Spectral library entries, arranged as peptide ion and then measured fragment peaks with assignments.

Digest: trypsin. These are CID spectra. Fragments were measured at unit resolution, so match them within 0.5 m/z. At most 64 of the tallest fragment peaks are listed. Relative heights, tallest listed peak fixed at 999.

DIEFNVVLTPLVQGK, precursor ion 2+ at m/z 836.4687
332.4   101
358.2   52 = b3
431.0   47
505.3   51 = b4
602.4   48
604.4   64
619.3   68 = b5
641.3   797 = y6
642.5   212 = y6 iso1
655.5   37
658.4   38
678.1   40
689.9   100
701.4   94 = b6-NH3
703.1   46
704.8   44
718.3   645 = b6
719.5   89 = b6 iso1
742.4   999 = y7
743.5   180 = y7 iso1
762.5   537
763.4   135
789.5   46
800.5   188
817.3   355 = b7
818.5   142
819.7   42
828.1   36
855.6   468 = y8
856.7   162 = y8 iso1
912.5   48 = b8-H2O
913.5   189 = b8-NH3
917.5   36
930.5   487 = b8
931.7   131
936.7   117
937.8   42
944.4   191
945.3   76
954.6   812 = y9
955.6   301 = y9 iso1
987.0   51
992.4   78
996.4   39
1001.3   47
1013.5   83 = b9-H2O
1014.5   151 = b9-NH3
1031.5   633 = b9
1032.7   290 = b9 iso1
1033.7   85
1034.4   87
1053.8   164 = y10
1054.8   44 = y10 iso1
1143.0   430
1143.8   318
1145.0   81
1167.9   87
1169.1   45
1242.7   38
1314.9   97 = y12
1323.8   53 = b12-NH3
1340.9   57 = b12
1342.0   63
1468.7   50 = b13
Match probability: 0.99

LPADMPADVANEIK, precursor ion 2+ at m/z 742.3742
284.0   146
397.1   79 = b4
415.1   79
452.4   117
500.3   67 = a5
513.3   65
528.2   121 = b5
574.4   102 = y5
605.1   69
627.8   65
642.1   130
649.4   125
655.0   59
656.6   66
669.5   155
673.3   160 = y6
674.3   58 = y6 iso1
675.6   196
686.0   466 = y13^2+
686.9   61
691.4   58
695.9   91
699.5   70
707.3   73
708.3   96
716.0   61
723.3   123
724.5   211
728.2   77
729.2   116
733.0   94
734.0   115
789.7   65
803.6   60
811.1   86
812.4   62
825.3   82
827.0   61
831.1   66
832.1   65
837.3   125
839.8   148
853.7   63
857.2   60
865.0   67
875.9   79
885.5   58
910.5   93 = b9
915.0   60
956.6   999 = y9
957.5   302 = y9 iso1
962.3   290
963.3   68
988.5   76
1012.6   173
1013.5   293
1015.7   103
1071.7   61
1087.6   153 = y10
1088.7   108 = y10 iso1
1092.6   80
1202.4   139 = y11
1224.7   57 = b12
1274.8   115
Match probability: 0.99

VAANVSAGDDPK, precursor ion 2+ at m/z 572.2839
244.1   460 = y2
311.2   331
358.3   261
399.9   208
401.7   128
410.3   391
427.6   212
438.4   479
455.2   461 = b5
472.9   142
479.3   329
484.4   148
487.7   228
500.1   133
507.9   213
510.1   192
512.1   169
515.5   132
523.8   369
525.5   336
529.0   225
530.0   192
530.9   159
531.5   245
534.1   146
536.0   313
541.4   174
548.5   170
550.8   438
552.4   231
553.3   349
554.2   379
555.1   273
556.6   196
558.8   183
559.6   395
560.8   245
562.8   245
563.7   733 = parent-H2O^2+
565.7   332
567.0   140
602.2   329 = y6
616.4   196
631.2   291
634.9   144
644.9   205
648.4   422
684.6   147
689.2   999 = y7
690.3   220 = y7 iso1
700.5   187
706.1   147
714.3   127
715.3   169
754.4   189
760.2   178
785.4   132 = b9
788.4   321 = y8
883.3   179 = b10-NH3
900.5   620 = b10
901.5   189 = b10 iso1
902.5   444 = y9
903.5   173 = y9 iso1
973.5   559 = y10
Match probability: 0.99

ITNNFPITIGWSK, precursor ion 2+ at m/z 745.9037
399.1   87
420.4   60
450.8   59
477.2   247 = y4
478.2   106 = y4 iso1
517.7   55
518.9   59
534.7   104
536.0   63
545.2   81
546.3   56
547.1   56
556.3   120
567.1   65
568.8   108
572.1   73
573.1   199 = b5-NH3
574.0   64 = b5-NH3 iso1
590.2   495 = y5 or b5
591.4   56
620.1   61
621.5   55
632.5   72
636.4   79
638.0   111
638.8   163 = y11^2+
639.7   101
644.4   106
673.9   65
681.0   69
681.9   141
687.1   101 = b6
689.4   260 = y12^2+
690.7   66
691.4   235 = y6
692.3   109 = y6 iso1
694.4   71
701.4   63
709.8   85
711.8   149
714.7   168
728.2   537
728.9   687
731.4   114
736.2   115
736.9   100 = parent-H2O^2+
776.3   89
777.2   88
815.2   72
818.8   64
897.9   103
901.4   999 = y8
902.4   571 = y8 iso1
903.1   85
985.6   64
986.4   69 = a9
997.4   93
1014.6   80 = b9
1048.6   237 = y9
1049.4   91 = y9 iso1
1132.6   138
1162.4   86 = y10
1207.6   66
1257.8   124 = b11
Match probability: 0.99

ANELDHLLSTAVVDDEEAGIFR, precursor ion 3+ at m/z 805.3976
322.1   353 = y2
323.2   216
435.3   203 = y3
459.2   157
492.3   810 = y4
548.2   176
563.3   670 = y5
564.3   203 = y5 iso1
565.6   251
569.3   141
574.4   187 = b11-H2O^2+
575.5   260
576.4   175
583.2   288
588.3   212
618.8   218
624.0   321
625.2   187
633.1   425 = b12^2+
664.2   146
673.9   179
682.6   244 = b13^2+
692.4   384 = y6
693.5   161 = y6 iso1
732.2   127
746.0   140 = y14-H2O^2+
783.6   156
787.5   136
788.5   164 = b15-H2O^2+
793.6   265
821.5   268 = y7
822.3   180 = y7 iso1
853.9   134
862.0   248 = b16^2+
906.4   267 = b8
909.4   164
917.7   127 = b17-H2O^2+
926.8   494 = b17^2+
928.5   130
929.7   155
936.5   284 = y8
944.1   222
953.1   273 = b18-H2O^2+
953.8   258
961.9   407 = b18^2+
962.6   399
972.8   138
990.3   148
991.2   295
1029.2   235
1033.7   234
1038.5   529
1046.9   154
1047.6   999
1051.5   857 = y9
1052.5   459 = y9 iso1
1111.7   141 = b21-H2O^2+
1120.9   381 = b21^2+
1121.7   248
1150.6   285 = y10
1151.6   486
1165.6   200 = b11
1249.5   137 = y11
1264.7   159 = b12
Match probability: 0.99